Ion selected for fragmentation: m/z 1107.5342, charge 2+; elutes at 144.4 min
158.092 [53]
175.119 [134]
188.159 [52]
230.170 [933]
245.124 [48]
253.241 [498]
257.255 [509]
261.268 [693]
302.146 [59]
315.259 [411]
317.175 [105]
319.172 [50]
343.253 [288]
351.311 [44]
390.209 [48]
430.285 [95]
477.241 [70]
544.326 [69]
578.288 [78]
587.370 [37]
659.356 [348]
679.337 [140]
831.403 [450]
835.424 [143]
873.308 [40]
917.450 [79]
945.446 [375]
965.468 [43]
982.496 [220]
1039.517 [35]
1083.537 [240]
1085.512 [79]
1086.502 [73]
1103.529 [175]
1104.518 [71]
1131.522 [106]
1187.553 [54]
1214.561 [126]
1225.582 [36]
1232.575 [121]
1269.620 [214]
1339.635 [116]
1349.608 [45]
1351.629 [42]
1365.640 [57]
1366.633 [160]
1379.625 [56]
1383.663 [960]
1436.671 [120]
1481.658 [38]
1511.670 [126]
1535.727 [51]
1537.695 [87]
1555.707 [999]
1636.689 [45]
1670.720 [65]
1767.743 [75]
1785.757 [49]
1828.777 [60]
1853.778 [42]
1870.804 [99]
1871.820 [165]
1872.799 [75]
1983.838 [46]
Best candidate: (tmt)-ISNDGDNWTFGVTTSAGSR
Estimated probability: 99%
Monoisotopic mass: 2213.0552 Da; Error: -0.6 ppm; Cleavages seen: 16 of 18; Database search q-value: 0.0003; From protein: Uncharacterized protein (MGAL_10B036217, A0A8B6EYQ6); Taxon: Mytilus galloprovincialis; Measured neutral mass: 2213.054 Da
Fragment assignments: y1-NH3 = 158.09 | y1 = 175.12 | intact tag = 230.17 | y2-NH3 = 245.12 | y3-NH3 = 302.15 | a1 = 315.26 | y3 = 319.17 | b1 = 343.25 | y4 = 390.21 | b2 = 430.29 | y5 = 477.24 | b3 = 544.33 | y6 = 578.29 | b4 = 659.36 | y7 = 679.34 | b6 = 831.40 | y9 = 835.42 | a7 = 917.45 | b7 = 945.45 | y10-NH3 = 965.47 | y10 = 982.50 | y11 = 1083.54 | a8 = 1103.53 | b8 = 1131.52 | b9-H2O = 1214.56 | b9 = 1232.58 | y12 = 1269.62 | y13-H2O = 1365.64 | y13-NH3 = 1366.63 | y13 = 1383.66 | b11 = 1436.67 | y14-NH3 = 1481.66 | b12 = 1535.73 | y15-H2O = 1537.70 | y15 = 1555.71 | y17-NH3 = 1767.74 | y18 = 1871.82

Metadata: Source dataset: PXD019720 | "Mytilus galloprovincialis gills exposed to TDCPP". Source organism: Mytilus galloprovincialis. The sample: run type: fraction series; material: gills; mixed conditions: control, solvent control (acetone) and TDCPP 10 µg/L at 7 and 28 days; extract: high pH reversed-phase peptide fraction; fraction: fraction 5. Proteins were proteolysed with trypsin. The experiment used LTQ Orbitrap Elite as its mass spectrometer.